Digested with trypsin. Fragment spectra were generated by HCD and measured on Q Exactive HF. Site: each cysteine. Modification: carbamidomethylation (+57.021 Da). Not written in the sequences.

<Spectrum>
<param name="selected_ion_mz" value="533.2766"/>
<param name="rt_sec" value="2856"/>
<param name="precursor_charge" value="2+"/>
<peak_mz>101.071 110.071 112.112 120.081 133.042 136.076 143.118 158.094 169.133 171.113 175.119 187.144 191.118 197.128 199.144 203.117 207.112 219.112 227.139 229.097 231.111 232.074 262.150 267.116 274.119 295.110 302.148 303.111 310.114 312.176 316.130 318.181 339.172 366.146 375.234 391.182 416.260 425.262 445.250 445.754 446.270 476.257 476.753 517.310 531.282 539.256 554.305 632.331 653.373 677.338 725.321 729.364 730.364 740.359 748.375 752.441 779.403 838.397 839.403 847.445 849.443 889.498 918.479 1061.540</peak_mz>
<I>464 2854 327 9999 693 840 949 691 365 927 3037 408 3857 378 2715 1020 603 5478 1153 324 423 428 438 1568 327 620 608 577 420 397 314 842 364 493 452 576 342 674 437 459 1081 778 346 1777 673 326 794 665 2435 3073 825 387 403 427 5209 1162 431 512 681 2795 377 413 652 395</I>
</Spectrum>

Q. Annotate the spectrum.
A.
y(1) +R: 175.119
y(2) +S: 262.150
y(3) +I: 375.234
y(4) +A: 446.270
y(5) +A: 517.310
y(6) +C: 677.338
y(6)²⁺: 339.172
y(7) +A: 748.375
y(8) +V: 847.445
y(9) +A: 918.479
b(2) +FA: 219.112
b(3) +V: 318.181
y(1)-NH3: 158.094
y(7)-H2O: 730.364
a(2): 191.118
int AV-CO: 143.118
int AV: 171.113
int AC: 232.074
int ACA: 303.111
immonium F: 120.081
immonium C(cam): 133.042

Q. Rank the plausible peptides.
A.
1. FAVACAAISR (very high)

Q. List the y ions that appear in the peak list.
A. y1, y2, y3, y4, y5, y6, y7, y8 and y9.

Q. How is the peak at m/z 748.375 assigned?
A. m/z 748.375 is y(7): the last 7 residues (ACAAISR), charge 1+.